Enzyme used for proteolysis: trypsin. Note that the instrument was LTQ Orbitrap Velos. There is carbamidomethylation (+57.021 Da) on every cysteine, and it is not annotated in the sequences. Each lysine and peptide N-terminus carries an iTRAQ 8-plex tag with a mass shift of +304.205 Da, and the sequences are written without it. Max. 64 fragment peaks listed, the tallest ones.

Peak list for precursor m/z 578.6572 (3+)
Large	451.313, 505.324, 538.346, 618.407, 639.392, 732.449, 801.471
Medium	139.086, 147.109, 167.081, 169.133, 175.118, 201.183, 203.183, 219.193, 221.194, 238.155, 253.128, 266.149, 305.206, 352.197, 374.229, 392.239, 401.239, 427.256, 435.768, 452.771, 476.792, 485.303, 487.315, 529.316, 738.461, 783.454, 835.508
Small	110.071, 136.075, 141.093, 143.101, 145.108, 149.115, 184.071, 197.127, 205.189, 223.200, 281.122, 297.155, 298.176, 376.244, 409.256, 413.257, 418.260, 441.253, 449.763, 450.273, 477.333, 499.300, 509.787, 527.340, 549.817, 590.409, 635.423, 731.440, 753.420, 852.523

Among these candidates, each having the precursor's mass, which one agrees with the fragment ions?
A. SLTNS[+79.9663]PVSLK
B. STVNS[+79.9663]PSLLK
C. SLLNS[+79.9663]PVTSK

Option: C; peptide: SLLNS[+79.9663]PVTSK. Tally of matched b and y ions: 3 for A, 2 for B and 10 for C.

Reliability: high
Identified fragments:
451.31  y1
538.35  y2
639.39  y3
738.46  y4
835.51  y5
418.26  y5^2+
392.24  b1
505.32  b2
618.41  b3
732.45  b4
409.26  y5-18^2+
452.77  y6-98^2+
509.79  y7-98^2+
487.32  b2-18
801.47  b5-98
477.33  a2
590.41  a3
169.13  internal PV-28
197.13  internal PV
298.18  internal PVT